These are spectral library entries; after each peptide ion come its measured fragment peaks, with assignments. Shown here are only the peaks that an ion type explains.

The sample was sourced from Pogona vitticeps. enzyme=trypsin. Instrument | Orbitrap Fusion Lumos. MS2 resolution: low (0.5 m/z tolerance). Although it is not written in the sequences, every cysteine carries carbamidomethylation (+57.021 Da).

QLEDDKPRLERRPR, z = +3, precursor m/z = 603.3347
* [560.9, 48%] y13+++
* [662.1, 96%] y10++
* [784.1, 100%] y12++
* [817.7, 47%] b13++
Match probability: 99%

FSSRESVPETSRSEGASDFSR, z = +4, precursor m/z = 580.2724
* [175.2, 2%] y1
* [409.3, 6%] y3
* [503.5, 11%] y14-H2O+++
* [509.5, 76%] y14+++
* [600.0, 4%] y11++
* [611.4, 7%] y5
* [650.6, 33%] y12++
* [676.4, 7%] b6-H2O
* [694.3, 15%] b6
* [695.6, 19%] y19+++
* [715.0, 36%] y13++
* [724.6, 16%] y20+++
* [739.4, 3%] y7
* [763.6, 100%] y14++
* [793.4, 37%] b7
* [854.7, 2%] b16++
Match probability: 99%

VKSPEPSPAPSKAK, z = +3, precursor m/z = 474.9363
* [228.2, 21%] b2
* [265.8, 22%] y5++
* [320.0, 31%] b6++
* [349.8, 47%] y7++
* [363.1, 20%] b7++
* [402.8, 46%] b12+++ or b8-H2O++
* [412.1, 27%] b4 or b8++
* [442.0, 33%] y9++
* [530.3, 100%] y5
* [598.5, 45%] y12++
* [601.4, 33%] y6
* [698.4, 77%] y7
* [725.5, 27%] b7
* [785.5, 20%] y8
* [882.5, 35%] y9
Match probability: 99%

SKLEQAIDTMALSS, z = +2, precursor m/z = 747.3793
* [193.2, 16%] y2
* [586.5, 16%] b5
* [753.4, 10%] b7-NH3
* [770.6, 25%] b7
* [885.6, 18%] b8
* [986.6, 27%] b9
* [1099.6, 11%] b10-H2O
* [1117.6, 26%] b10
* [1170.6, 15%] b11-H2O
* [1188.6, 100%] b11
* [1301.7, 34%] b12
Match probability: 99%